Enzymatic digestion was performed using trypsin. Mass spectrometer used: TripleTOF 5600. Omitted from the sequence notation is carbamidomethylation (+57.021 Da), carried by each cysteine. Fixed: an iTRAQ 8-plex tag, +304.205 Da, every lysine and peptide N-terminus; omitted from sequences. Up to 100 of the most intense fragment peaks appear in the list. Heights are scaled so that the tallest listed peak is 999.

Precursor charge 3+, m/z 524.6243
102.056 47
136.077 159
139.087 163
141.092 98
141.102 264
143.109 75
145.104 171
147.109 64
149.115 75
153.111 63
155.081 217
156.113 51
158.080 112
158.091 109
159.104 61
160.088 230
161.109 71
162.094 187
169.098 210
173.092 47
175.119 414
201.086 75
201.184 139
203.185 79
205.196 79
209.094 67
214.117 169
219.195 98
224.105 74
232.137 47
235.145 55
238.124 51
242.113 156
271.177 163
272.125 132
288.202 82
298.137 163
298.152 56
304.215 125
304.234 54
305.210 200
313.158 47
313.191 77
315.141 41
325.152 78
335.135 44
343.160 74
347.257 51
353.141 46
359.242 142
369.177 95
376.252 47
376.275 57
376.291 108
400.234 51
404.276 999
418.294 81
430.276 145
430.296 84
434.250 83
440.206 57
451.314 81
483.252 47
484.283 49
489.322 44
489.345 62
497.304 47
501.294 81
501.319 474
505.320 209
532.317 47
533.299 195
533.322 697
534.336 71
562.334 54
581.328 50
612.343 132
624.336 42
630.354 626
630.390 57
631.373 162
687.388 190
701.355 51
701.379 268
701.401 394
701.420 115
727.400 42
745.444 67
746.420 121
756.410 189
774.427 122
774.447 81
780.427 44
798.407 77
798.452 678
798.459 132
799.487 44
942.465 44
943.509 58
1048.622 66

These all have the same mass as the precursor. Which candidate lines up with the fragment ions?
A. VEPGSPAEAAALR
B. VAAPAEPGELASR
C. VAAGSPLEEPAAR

A. Tally of matched b and y ions: 12 for A, 2 for B and 2 for C.

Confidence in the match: 0.99
Fragment assignments: {"y1 +R": 175.119, "y2 +L": 288.202, "y3 +A": 359.242, "y4 +A": 430.276, "y5 +A": 501.319, "y6 +E": 630.354, "y7 +A": 701.401, "y8 +P": 798.452, "b1 +V": 404.276, "b2 +E": 533.322, "b4 +PG": 687.388, "b5 +S": 774.427, "y1-17": 158.091, "y2-17": 271.177, "y5-17": 484.283, "y6-18": 612.343, "y8-18": 780.427, "b5-18": 756.410, "a1": 376.291, "a2": 505.320, "int. PA-28": 141.102, "int. PG": 155.081, "int. PA": 169.098, "int. AE-28": 173.092, "int. AE": 201.086, "int. AAA": 214.117, "int. PGS": 242.113, "int. AEA": 272.125, "int. PAE": 298.137, "int. AEAA": 343.160, "int. PAEA": 369.177, "immonium E": 102.056, "whole tag": 305.210}